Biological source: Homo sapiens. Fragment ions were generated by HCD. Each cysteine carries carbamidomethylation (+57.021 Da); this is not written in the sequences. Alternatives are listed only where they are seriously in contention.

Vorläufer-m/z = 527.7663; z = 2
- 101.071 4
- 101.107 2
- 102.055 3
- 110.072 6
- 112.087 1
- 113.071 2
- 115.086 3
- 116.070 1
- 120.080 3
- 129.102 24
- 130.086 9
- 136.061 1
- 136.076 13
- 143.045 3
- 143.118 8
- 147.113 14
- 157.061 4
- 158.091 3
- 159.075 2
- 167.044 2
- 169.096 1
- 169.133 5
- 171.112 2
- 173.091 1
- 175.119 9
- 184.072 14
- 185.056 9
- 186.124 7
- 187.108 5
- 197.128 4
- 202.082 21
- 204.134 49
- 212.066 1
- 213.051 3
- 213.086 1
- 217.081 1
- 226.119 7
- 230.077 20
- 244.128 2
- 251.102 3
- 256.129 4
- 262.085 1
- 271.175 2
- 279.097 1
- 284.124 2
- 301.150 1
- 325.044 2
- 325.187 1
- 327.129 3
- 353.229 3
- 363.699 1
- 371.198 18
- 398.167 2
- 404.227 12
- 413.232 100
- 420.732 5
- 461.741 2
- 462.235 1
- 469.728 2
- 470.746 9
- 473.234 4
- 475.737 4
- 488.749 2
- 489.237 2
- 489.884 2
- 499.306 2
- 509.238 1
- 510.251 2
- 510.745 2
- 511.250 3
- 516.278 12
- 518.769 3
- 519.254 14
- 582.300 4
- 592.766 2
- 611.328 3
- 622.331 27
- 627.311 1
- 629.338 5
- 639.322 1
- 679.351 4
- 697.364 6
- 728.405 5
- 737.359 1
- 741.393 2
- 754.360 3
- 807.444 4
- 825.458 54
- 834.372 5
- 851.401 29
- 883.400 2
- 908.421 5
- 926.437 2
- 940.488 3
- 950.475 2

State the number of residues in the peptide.
10 amino acid residues.

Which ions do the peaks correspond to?
y1 at 147.113, y2 at 204.134, y5 at 473.234, y6 at 629.338, y7 at 728.405, y8 at 825.458, y8²⁺ at 413.232, y9 at 940.488, y9²⁺ at 470.746, b2 at 230.077, b3 at 327.129, b5 at 582.300, b6 at 639.322, b8 at 851.401, b9 at 908.421, y1-H2O at 129.102, y1-NH3 at 130.086, y2-H2O at 186.124, y2-NH3 at 187.108, y3-H2O at 301.150, y6-H2O at 611.328, y8-H2O at 807.444, y8-H2O²⁺ at 404.227, y9-H2O²⁺ at 461.741, y9-NH3²⁺ at 462.235, b2-H2O at 212.066, b2-NH3 at 213.051, b8-NH3 at 834.372, a2 at 202.082, prec-NH3²⁺ at 519.254, PV-CO internal at 169.133, PV internal at 197.128, DP internal at 213.086, PVR internal at 353.229, PVRGPD internal at 622.331, imm(K) at 101.107, imm(R-NH3) at 112.087

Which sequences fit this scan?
{"NDPVRGPDGK": 0.99}

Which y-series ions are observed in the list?
y1, y2, y5, y6, y7, y8 and y9.

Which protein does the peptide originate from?
Serine protease inhibitor Kazal-type 5 (SPINK5, Q9NQ38), residues 650 to 659.

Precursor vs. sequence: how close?
The error is -2.2 ppm relative to the theoretical m/z of 527.7674.